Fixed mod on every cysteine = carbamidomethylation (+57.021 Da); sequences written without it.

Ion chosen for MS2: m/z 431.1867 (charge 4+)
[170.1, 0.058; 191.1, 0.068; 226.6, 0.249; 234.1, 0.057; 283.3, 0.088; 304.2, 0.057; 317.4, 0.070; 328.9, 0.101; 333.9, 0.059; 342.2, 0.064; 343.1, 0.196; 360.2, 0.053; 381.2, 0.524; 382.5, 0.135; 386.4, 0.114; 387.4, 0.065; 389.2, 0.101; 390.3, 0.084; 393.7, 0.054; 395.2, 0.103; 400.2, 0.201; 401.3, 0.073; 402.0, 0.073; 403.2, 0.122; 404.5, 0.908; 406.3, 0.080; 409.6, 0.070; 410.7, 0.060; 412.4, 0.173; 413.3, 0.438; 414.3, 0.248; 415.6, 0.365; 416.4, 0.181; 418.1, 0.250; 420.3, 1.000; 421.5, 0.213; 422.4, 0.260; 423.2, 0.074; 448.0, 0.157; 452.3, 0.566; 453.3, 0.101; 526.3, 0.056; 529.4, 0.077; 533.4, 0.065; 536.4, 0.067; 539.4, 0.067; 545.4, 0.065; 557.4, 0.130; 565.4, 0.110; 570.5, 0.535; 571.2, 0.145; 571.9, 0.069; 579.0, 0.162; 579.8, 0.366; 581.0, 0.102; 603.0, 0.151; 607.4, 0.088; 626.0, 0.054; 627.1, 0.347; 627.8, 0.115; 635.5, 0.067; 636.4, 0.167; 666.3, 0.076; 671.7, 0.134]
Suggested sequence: YAGPEDDAAITLAFSK with an iron(III) ion in place of three protons (+52.911 Da) (unlocalised), probability 90%
Protein: DNA topoisomerase 2-beta (TOP2B, Q02880) | Observed mass: 1720.718 Da
Labelled peaks:
  452.3 y4
  570.5 b11-H2O(2+)
  381.2 y3
  627.1 b12-H2O(2+)
  226.6 y4(2+)
  603.0 y11(2+)
  565.4 y5
  453.3 y4 13C
  389.2 b4
  283.3 y5(2+)
  666.3 y6
  234.1 y2

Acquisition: The sample comes from Homo sapiens. Sample details: strain: HEK293 (protein source); material: recombinant deubiquitinated TOP2B protein, gel band; treatment: ERK2 kinase; method: nano C18 LC-MS/MS, LTQ-Orbitrap Velos Pro, CID top-10. enzyme=trypsin. Precursor fragmentation: CID. Fragment tolerance: 0.5 m/z.